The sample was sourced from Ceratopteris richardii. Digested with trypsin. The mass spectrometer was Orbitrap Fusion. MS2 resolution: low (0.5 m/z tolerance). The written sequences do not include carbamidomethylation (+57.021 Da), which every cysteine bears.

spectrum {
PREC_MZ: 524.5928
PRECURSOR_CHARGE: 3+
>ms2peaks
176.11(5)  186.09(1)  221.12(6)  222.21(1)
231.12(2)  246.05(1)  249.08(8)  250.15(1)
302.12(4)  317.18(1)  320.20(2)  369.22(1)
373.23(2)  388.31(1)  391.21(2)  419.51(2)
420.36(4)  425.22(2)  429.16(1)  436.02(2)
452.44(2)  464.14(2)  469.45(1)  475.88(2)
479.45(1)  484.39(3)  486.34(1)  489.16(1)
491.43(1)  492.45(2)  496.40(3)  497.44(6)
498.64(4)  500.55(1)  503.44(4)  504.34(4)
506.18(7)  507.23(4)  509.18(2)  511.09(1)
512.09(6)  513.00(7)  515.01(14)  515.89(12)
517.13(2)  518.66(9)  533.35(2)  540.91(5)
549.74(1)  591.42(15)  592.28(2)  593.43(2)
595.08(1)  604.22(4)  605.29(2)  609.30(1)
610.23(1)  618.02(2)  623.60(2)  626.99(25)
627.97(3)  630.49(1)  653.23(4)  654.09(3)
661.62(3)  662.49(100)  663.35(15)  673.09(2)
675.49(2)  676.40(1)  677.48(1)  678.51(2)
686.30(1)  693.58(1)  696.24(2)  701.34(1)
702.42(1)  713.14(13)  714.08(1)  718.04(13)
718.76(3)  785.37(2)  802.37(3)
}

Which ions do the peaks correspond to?
y4 at 497.44, y8^2 at 484.39, y9^2 +L at 540.91, y10^2 +T at 591.42, y11^2 +A at 626.99, y12^2 +A at 662.49, y13^2 +T at 713.14, b2 +FT at 249.08, b2-H2O at 231.12, b3-H2O at 302.12, b4-H2O at 373.23, a2 at 221.12, p-H2O^3 at 518.66

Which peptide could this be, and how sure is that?
FTAATLEHGM[Oxidation]QPPR - secure, 99%

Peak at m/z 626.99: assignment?
Peak m/z 626.99 -> y11^2: the last 11 residues (ATLEHGMQPPR), charge 2+.

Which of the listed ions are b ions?
b2.